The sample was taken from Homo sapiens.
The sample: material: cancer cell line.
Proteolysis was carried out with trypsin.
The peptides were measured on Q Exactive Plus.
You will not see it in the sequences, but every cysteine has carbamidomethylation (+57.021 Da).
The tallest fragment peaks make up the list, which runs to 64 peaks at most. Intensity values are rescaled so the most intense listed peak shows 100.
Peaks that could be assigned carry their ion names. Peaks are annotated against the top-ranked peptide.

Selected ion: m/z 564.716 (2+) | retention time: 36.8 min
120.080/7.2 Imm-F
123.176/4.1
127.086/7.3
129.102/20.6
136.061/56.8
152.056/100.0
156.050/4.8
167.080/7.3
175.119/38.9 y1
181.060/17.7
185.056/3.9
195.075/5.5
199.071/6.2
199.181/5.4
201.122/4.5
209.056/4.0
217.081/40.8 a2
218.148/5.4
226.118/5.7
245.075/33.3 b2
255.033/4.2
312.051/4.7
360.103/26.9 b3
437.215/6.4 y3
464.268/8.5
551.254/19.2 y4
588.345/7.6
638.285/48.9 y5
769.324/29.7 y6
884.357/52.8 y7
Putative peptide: DEDMSNFDR
Confidence: 0.99
Formula: C44H65N13O20S
Calculated monoisotopic mass: 1127.4190 Da
Matched intensity: 52%
Cleavages seen: 6 of 8
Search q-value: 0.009
Protein match: Prostaglandin E synthase 3 (PTGES3, Q15185)
Position in protein: 114-122
Species: Homo sapiens
Measured neutral mass: 1127.417 Da
Specificity: one end was not made by the enzyme
Order taken from the database: D1-E2, F7-D8